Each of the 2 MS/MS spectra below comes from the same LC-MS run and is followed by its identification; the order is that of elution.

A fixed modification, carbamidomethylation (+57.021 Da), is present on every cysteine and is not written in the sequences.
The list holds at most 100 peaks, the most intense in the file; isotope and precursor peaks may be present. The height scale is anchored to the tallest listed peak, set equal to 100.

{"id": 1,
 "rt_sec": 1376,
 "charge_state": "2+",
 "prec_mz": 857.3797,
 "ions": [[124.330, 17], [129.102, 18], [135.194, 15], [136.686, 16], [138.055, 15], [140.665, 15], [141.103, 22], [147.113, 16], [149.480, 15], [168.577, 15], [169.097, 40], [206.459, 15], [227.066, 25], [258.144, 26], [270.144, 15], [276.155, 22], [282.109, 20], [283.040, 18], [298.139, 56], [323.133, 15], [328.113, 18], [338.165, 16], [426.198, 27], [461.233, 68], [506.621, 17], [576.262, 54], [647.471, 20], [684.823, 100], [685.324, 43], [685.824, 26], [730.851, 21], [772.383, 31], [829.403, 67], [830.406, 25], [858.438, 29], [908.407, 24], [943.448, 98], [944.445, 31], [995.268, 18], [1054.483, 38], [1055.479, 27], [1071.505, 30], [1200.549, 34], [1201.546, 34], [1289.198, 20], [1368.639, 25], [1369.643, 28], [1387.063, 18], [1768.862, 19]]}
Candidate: EDTPAEQNGPVN(deam)GQEK (0.99)
Matched intensity: 73%
Backbone bonds with an ion: 10 of 15
Order not fixed by the main ion series: E1-T3, P4-A5, P10-V11, G13-Q14
Peaks accounted for:
mz,ion
147.11,y(1) +K
276.16,y(2) +E
461.23,y(4) +GQ
576.26,y(5) +N(deam)
772.38,y(7) +PV
829.40,y(8) +G
943.45,y(9) +N
1071.51,y(10) +Q
1200.55,y(11) +E
1368.64,y(13) +PA
684.82,y(13)++
129.10,y(1)-H2O
258.14,y(2)-H2O
1054.48,y(10)-NH3
227.07,b(2)-H2O
328.11,b(3)-H2O
141.10,int. PA-CO
169.10,int. PA
270.14,int. TPA
298.14,int. PAE
426.20,int. PAEQ
685.32,y(13)++ 13C
685.82,y(13)++ 13C2
830.41,y(8) 13C
944.45,y(9) 13C
1055.48,y(10)-NH3 13C
1201.55,y(11) 13C
1369.64,y(13) 13C

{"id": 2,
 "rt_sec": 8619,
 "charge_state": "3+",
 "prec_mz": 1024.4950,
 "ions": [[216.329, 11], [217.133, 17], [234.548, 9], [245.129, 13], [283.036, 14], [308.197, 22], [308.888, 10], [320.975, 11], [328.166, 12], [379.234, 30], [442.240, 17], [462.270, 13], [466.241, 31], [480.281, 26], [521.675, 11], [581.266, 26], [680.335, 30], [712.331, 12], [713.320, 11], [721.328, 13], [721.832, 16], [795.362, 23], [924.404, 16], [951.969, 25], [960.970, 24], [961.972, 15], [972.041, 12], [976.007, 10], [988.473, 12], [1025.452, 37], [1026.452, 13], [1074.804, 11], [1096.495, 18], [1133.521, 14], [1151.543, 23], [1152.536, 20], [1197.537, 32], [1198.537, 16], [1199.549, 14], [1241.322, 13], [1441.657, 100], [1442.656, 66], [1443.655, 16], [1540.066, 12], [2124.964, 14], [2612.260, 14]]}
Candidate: TAAAGMDLSGIYPPIATPFTATEDVDYQR (0.90)
Matched intensity: 69%
Backbone bonds with an ion: 10 of 28
Peptide ends: one end was not made by the enzyme
Order not fixed by the main ion series: T1-I11, P13-T17, P18-F19, A21-T22, Y27-R29
Peaks accounted for:
mz,ion
466.24,y(3) +YQR
581.27,y(4) +D
680.34,y(5) +V
795.36,y(6) +D
924.40,y(7) +E
1096.50,y(9) +AT
1197.54,y(10) +T
1441.66,y(12) +PF
721.33,y(12)++
960.97,y(17)++
988.47,b(11)
1151.54,b(12) +Y
712.33,y(12)-H2O++
951.97,y(17)-H2O++
1133.52,b(12)-H2O
217.13,int. PF-CO
245.13,int. PF
308.20,int. PPI
379.23,int. PPIA
480.28,int. PPIAT
721.83,y(12)++ 13C
1198.54,y(10) 13C
1199.55,y(10) 13C2
1442.66,y(12) 13C
1443.66,y(12) 13C2

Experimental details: This one is from Sparus aurata. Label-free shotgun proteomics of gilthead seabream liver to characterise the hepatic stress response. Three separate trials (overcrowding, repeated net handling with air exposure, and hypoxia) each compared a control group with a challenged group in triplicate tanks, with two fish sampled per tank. Protease for the digest: trypsin. The instrument was Q Exactive.